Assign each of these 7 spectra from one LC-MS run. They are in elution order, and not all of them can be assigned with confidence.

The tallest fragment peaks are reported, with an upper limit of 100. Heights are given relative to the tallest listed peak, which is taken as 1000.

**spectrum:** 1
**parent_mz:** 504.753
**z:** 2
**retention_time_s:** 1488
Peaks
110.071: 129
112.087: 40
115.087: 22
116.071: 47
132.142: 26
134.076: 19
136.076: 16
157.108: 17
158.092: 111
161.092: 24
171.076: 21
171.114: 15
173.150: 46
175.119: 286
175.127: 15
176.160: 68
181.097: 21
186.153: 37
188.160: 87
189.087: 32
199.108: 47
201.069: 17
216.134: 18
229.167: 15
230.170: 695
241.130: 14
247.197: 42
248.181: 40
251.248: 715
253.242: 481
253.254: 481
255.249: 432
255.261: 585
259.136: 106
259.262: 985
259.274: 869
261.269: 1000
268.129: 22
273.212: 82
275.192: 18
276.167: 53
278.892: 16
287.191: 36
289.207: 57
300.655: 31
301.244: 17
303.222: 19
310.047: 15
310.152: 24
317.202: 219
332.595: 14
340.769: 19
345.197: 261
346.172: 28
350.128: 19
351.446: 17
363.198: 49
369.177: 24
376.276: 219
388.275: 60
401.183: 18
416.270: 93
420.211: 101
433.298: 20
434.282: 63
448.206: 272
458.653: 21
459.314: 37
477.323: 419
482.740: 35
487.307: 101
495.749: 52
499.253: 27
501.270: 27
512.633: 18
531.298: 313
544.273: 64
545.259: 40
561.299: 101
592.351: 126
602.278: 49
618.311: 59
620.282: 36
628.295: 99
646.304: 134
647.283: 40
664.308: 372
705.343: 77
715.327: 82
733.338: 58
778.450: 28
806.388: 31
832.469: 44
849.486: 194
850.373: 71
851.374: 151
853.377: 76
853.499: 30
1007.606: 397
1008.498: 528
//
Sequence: [+229.1629]-DCPTSTR (80%)
Neutral mass: 1007.491 Da
Labelled peaks: 230.170 -> tag ion; 1008.498 -> precursor; 664.308 -> y6; 175.119 -> y1; 448.206 -> b2; 345.197 -> b1; 317.202 -> a1; 646.304 -> b4; 158.092 -> y1-NH3; 420.211 -> a2; 561.299 -> y5; 628.295 -> b4-H2O; 715.327 -> b5-H2O; 705.343 -> a5; 544.273 -> y5-NH3; 618.311 -> a4; 733.338 -> b5; 276.167 -> y2; 495.749 -> precursor-H2O(2+); 363.198 -> y3; 647.283 -> y6-NH3; 112.087 -> imm. R-NH3; 545.259 -> b3; 346.172 -> y3-NH3; 157.108 -> y1-H2O

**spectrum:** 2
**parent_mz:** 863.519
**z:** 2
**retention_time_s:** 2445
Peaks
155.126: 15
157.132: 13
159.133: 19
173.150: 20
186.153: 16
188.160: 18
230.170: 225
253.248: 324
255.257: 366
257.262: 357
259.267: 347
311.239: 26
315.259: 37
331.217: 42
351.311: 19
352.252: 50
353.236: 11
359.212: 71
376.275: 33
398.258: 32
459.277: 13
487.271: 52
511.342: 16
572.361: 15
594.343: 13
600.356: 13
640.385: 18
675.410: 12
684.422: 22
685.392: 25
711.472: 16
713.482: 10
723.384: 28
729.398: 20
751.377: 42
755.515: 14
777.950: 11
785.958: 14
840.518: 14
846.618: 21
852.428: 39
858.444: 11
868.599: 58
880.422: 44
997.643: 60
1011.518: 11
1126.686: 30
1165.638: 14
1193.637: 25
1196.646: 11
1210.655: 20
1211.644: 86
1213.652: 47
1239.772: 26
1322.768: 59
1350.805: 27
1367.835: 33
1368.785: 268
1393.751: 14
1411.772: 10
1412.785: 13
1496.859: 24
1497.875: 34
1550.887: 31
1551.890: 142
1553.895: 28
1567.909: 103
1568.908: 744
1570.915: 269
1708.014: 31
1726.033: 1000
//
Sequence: (+229.16)-EQIEELK(+229.16)K(+229.16) plus a sodium ion in place of a proton (+21.982 Da), site not determined (40%)
Neutral mass: 1725.023 Da
Labelled peaks: 1726.033 -> precursor; 230.170 -> tag ion; 359.212 -> b1; 997.643 -> y4; 487.271 -> b2; 880.422 -> b5; 331.217 -> a1; 852.428 -> a5; 1367.835 -> y7; 376.275 -> y1; 1126.686 -> y5; 1350.805 -> y7-NH3; 1239.772 -> y6; 684.422 -> y7(2+); 846.618 -> y3; 729.398 -> b4; 572.361 -> a3; 600.356 -> b3; 459.277 -> a2; 675.410 -> y7-H2O(2+)

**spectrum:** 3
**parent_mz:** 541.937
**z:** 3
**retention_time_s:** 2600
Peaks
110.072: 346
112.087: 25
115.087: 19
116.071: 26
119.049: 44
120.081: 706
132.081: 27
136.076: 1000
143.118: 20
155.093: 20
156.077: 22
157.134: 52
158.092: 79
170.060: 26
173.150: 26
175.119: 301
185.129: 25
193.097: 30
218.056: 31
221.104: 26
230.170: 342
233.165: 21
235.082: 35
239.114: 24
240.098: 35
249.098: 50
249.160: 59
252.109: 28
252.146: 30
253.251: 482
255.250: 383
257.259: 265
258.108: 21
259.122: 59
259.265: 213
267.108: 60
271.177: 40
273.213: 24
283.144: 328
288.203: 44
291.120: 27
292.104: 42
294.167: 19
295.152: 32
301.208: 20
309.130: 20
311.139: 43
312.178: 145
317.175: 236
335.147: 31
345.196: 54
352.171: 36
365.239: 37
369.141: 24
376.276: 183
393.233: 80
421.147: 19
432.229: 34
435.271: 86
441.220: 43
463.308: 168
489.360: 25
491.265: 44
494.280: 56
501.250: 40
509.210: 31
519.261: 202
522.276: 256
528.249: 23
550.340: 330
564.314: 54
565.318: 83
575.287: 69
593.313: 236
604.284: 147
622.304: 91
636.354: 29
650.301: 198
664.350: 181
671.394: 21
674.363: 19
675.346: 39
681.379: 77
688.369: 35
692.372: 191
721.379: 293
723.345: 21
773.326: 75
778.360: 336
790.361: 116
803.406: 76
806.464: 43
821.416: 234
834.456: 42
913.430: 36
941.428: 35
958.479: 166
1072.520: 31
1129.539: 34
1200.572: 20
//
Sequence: (+229.16)-DSSMAGYMSSK(+229.16) isolated at M+2 (99%)
Explained intensity: 31% | Cleavages seen: 9 of 10 | Neutral mass: 1622.789 Da (M+2 peak)
Labelled peaks: 136.076 -> imm. Y; 230.170 -> tag ion; 778.360 -> b6; 550.340 -> y3; 519.261 -> b3; 650.301 -> b4; 376.276 -> y1; 664.350 -> y4-NH3; 463.308 -> y2; 622.304 -> a4; 681.379 -> y4; 345.196 -> b1; 491.265 -> a3; 501.250 -> b3-H2O; 913.430 -> a7; 941.428 -> b7; 432.229 -> b2

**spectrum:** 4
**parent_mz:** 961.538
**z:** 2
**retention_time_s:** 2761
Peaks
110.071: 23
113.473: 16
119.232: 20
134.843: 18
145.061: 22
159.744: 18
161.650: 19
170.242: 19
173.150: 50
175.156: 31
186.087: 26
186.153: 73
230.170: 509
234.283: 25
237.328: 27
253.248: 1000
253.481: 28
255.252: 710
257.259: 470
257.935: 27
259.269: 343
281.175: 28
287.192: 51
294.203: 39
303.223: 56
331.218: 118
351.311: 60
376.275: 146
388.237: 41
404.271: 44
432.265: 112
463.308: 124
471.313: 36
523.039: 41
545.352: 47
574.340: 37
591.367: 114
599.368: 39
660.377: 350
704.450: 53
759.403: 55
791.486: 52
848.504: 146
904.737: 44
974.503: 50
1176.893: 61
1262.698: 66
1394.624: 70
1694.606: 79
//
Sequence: (+229.16)-TTIDGQEVGSIQSK(+229.16) isolated at M+1 (99%)
Explained intensity: 35% | Cleavages seen: 11 of 13 | Protein match: Chalcone isomerase domain-containing protein (KIW84_032202, A0A9D4XV48) | Neutral mass: 1921.061 Da (M+1 peak)
Labelled peaks: 230.170 -> tag ion; 660.377 -> b4; 376.275 -> y1; 848.504 -> y6; 463.308 -> y2; 331.218 -> b1; 591.367 -> y3; 432.265 -> b2; 303.223 -> a1; 704.450 -> y4; 791.486 -> y5; 974.503 -> b7; 545.352 -> b3; 404.271 -> a2; 574.340 -> y3-NH3

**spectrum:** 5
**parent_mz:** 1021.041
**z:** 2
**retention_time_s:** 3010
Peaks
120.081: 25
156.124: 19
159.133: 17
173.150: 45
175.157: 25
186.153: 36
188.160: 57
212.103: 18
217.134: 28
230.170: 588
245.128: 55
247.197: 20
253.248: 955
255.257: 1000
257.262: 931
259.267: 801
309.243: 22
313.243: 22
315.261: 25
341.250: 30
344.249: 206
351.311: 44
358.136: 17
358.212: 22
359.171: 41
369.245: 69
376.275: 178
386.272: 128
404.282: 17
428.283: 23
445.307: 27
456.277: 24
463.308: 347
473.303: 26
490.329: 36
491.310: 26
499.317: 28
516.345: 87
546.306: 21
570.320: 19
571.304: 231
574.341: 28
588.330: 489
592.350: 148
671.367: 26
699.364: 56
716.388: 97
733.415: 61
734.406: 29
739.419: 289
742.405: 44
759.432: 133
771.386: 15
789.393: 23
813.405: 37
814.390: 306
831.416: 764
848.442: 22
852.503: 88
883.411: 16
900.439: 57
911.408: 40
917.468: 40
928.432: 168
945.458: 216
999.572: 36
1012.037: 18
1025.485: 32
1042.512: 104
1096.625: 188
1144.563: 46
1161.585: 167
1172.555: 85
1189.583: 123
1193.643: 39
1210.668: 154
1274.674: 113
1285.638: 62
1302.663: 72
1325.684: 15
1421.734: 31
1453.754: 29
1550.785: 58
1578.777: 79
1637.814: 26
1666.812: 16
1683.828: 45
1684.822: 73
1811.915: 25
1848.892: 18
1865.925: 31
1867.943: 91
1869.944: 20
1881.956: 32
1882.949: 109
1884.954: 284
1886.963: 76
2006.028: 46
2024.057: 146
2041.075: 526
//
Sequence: (+229.16)-RSDQDNPFIFESK(+229.16) (99%)
Explained intensity: 50% | Cleavages seen: 12 of 12 | Neutral mass: 2040.067 Da
Labelled peaks: 831.416 -> b5; 230.170 -> tag ion; 2041.075 -> precursor; 588.330 -> b3; 463.308 -> y2; 814.390 -> b5-NH3; 739.419 -> y4; 571.304 -> b3-NH3; 945.458 -> b6; 1096.625 -> y7; 376.275 -> y1; 928.432 -> b6-NH3; 1161.585 -> a8; 1210.668 -> y8; 592.350 -> y3; 386.272 -> b1; 1189.583 -> b8; 1274.674 -> a9; 1042.512 -> b7; 716.388 -> b4; 852.503 -> y5; 1172.555 -> b8-NH3; 1578.777 -> b11; 1302.663 -> b9; 1285.638 -> b9-NH3; 1550.785 -> a11; 699.364 -> b4-NH3; 359.171 -> int(NPF); 917.468 -> a6; 1193.643 -> y8-NH3; 813.405 -> b5-H2O; 999.572 -> y6; 1025.485 -> b7-NH3; 1453.754 -> y10; 574.341 -> y3-H2O; 445.307 -> a2; 1637.814 -> y12-H2O; 473.303 -> b2; 120.081 -> imm. F; 456.277 -> b2-NH3; 358.212 -> int(PFI); 570.320 -> b3-H2O; 1012.037 -> precursor-H2O(2+); 358.136 -> int(QDN); 1325.684 -> y9

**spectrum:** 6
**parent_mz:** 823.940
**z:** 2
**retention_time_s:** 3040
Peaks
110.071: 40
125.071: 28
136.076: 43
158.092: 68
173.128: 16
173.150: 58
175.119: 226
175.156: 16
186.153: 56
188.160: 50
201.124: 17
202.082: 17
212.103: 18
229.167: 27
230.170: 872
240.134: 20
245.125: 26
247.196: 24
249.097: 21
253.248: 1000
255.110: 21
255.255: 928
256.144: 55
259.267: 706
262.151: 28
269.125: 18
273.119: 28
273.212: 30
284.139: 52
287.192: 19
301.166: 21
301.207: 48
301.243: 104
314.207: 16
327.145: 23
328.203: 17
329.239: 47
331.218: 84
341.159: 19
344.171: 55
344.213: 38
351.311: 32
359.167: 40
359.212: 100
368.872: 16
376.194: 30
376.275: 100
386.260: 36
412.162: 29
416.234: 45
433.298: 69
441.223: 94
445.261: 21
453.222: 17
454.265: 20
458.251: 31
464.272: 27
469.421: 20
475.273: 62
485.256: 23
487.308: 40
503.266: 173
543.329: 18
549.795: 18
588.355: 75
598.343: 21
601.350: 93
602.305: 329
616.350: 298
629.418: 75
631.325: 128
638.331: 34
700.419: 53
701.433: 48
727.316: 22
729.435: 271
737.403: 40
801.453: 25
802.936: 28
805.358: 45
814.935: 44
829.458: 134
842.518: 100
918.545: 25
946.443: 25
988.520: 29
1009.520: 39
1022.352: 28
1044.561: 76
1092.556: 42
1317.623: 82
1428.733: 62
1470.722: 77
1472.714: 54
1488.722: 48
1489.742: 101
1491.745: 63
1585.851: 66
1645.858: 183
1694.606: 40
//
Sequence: (+229.16)-VGTNVEVDGSPWR isolated at M+2 (90%)
Explained intensity: 25% | Cleavages seen: 10 of 12 | Protein match: Translation elongation factor P/YeiP central domain-containing protein (KIW84_033927, A0A9D4Y1D4) | Neutral mass: 1645.865 Da (M+2 peak)
Labelled peaks: 230.170 -> tag ion; 602.305 -> y5; 175.119 -> y1; 829.458 -> b6; 301.243 -> a1; 441.223 -> y3-NH3; 601.350 -> b4; 158.092 -> y1-NH3; 344.171 -> y2-NH3; 700.419 -> b5; 329.239 -> b1; 359.167 -> y6(2+); 487.308 -> b3; 386.260 -> b2; 458.251 -> y3

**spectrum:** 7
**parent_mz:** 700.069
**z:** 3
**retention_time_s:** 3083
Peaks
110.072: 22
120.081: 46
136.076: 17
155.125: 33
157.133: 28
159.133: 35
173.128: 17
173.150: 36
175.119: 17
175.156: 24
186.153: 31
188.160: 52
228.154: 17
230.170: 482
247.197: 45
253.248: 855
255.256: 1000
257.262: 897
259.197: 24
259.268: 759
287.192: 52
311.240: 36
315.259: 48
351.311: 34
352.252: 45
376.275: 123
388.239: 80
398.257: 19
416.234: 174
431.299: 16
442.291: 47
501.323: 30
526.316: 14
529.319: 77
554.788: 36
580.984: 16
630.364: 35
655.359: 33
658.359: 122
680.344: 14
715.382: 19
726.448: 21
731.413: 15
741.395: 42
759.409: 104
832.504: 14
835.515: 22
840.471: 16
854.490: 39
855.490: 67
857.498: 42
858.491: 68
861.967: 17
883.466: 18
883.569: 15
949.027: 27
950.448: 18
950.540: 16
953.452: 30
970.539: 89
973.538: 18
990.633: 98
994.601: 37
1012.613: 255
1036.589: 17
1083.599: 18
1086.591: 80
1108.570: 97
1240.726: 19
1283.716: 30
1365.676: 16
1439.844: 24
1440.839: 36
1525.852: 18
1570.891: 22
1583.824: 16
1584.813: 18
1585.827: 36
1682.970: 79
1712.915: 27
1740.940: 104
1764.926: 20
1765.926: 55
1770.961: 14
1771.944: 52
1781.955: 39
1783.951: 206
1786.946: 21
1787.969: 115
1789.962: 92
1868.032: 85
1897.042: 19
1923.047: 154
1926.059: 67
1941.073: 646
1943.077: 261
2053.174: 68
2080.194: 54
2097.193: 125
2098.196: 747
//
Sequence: (+229.16)-GELETVLDEQK(+229.16)K(+229.16), carrying a sodium ion in place of a proton (+21.982 Da) at an undetermined site (40%)
Neutral mass: 2097.185 Da
Labelled peaks: 2098.196 -> precursor; 230.170 -> tag ion; 416.234 -> b2; 376.275 -> y1; 658.359 -> b4; 759.409 -> b5; 990.633 -> y4; 1108.570 -> b8; 388.239 -> a2; 1682.970 -> y10; 529.319 -> b3; 287.192 -> b1; 741.395 -> b5-H2O; 1440.839 -> y8; 630.364 -> a4; 501.323 -> a3; 259.197 -> a1; 1240.726 -> y6; 861.967 -> b11(2+); 840.471 -> b6-H2O; 1365.676 -> b10; 431.299 -> y3(2+); 731.413 -> a5

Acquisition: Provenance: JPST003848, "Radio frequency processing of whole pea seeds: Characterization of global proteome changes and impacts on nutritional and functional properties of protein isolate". Biological source: Lathyrus oleraceus subsp. oleraceus. Conditions of this sample: material: seed protein isolate. Digestion of the proteins employed trypsin. MS used: Q Exactive.